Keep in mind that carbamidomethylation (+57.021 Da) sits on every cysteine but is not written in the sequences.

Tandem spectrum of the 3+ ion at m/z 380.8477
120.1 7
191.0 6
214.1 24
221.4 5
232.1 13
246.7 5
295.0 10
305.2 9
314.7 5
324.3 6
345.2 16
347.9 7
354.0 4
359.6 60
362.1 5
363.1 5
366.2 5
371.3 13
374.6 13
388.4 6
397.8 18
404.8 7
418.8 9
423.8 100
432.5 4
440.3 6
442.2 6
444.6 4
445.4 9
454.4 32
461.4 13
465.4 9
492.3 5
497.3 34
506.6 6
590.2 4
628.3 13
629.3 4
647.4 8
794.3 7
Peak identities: 423.8 y7²⁺ | 497.3 y8²⁺ | 454.4 b7²⁺ | 628.3 y5 | 295.0 b2 | 445.4 b7-H2O²⁺ | 305.2 y3 | 418.8 b6²⁺ | 388.4 y6²⁺ | 442.2 y4 | 314.7 y5²⁺ | 366.2 b3 | 629.3 y5+i
Best candidate: FM(ox)AFWHASK
Reliability: 99%
Modifications: oxidation on M2
Bond coverage: 7 of 8
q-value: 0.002
Stretches of unproven order: S8-K9

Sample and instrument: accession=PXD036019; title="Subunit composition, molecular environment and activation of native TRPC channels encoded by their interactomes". Organisms in this study: Mus musculus and Rattus norvegicus. Sample conditions: material: brain plasma membrane-enriched fraction; extract: solubilised in ComplexioLyte CL-91. Protease used: trypsin. Expect fragment mass errors of up to 0.5 m/z.